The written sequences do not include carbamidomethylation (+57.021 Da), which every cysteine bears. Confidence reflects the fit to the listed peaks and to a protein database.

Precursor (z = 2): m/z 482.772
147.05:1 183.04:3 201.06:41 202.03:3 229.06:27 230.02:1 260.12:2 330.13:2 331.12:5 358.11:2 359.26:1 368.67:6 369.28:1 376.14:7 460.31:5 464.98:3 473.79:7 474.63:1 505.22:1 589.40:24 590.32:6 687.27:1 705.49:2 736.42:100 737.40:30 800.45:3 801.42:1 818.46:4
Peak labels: 260.12 [y2 +LK], 460.31 [y4 +TV], 589.40 [y5 +E], 736.42 [y6 +F], 368.67 [y6++], 229.06 [b2 +DL], 376.14 [b3 +F], 505.22 [b4 +E], 818.46 [b7 +TVL], 358.11 [b3-H2O], 800.45 [b7-H2O], 201.06 [a2], 473.79 [precursor-H2O++], 590.32 [y5 13C], 737.40 [y6 13C]
Peptide matches:
* DLFETVLK | 99%
Modified residues: none
Chemical formula: C45H73N9O14
Theoretical neutral mass: 963.5277 Da
Matched intensity: 91%
Backbone bonds with an ion: 5 of 7
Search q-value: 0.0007
Protein: Glucose-6-phosphate isomerase (pgi, A0A7W0BZ26)
Position in protein: 323-330
Residues whose order the peaks leave open: D1-L2, T5-V6

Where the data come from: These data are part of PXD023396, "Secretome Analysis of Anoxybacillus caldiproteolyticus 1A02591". Sample origin: Thermaerobacillus caldiproteolyticus. The sample: strain: 1A02591; material: culture supernatant (secretome); medium: casein medium (0.3% casein, 0.2% yeast extract, artificial seawater, pH 7.5); time: 12 h growth at 55°C; extract: TCA/acetone precipitated proteins, trypsin digest; genome: JAEILW000000000. Peptides were generated by digestion with trypsin. Spectra were recorded on LTQ Orbitrap Elite using CID fragmentation. Fragment tolerance: 0.5 m/z.